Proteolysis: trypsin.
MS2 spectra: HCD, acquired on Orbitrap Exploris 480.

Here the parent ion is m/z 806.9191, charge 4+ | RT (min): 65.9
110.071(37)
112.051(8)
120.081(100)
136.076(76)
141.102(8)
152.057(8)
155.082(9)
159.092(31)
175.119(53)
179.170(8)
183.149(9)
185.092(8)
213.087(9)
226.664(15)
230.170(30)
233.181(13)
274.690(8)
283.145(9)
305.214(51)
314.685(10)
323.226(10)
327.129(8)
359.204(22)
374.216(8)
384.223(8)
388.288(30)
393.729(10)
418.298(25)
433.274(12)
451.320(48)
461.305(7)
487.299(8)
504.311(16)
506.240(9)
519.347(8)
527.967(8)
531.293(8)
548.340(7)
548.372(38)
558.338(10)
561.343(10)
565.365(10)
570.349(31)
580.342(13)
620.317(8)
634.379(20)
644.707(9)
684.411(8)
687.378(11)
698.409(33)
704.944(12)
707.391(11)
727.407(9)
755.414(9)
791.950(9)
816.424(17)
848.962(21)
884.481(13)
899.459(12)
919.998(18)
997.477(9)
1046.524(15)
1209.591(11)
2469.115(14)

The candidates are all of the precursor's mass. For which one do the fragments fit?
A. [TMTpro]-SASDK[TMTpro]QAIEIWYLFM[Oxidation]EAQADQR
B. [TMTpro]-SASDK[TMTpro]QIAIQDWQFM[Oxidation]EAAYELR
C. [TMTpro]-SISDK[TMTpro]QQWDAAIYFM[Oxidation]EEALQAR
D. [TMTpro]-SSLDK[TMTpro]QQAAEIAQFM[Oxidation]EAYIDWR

C
Series b and y, matched ions: 1 for A, 1 for B, 13 for C and 5 for D.

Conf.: firm, 98%
Peak labels: 120.081 F immonium | 136.076 Y immonium | 159.092 W immonium | 175.119 y1 | 305.214 cleaved tag | 374.216 y3 | 384.223 internal ALQA | 487.299 y4 | 548.340 internal DK[TMTpro] | 558.338 y5 | 561.343 b5-H2O(2+) | 570.349 b5(2+) | 634.379 b6(2+) | 687.378 y6 | 698.409 b7(2+) | 707.391 b4 | 816.424 y7 | 848.962 b9(2+) | 884.481 b10(2+) | 899.459 y8-CH4SO | 919.998 b11(2+) | 1046.524 y9-CH4SO | 1209.591 y10-CH4SO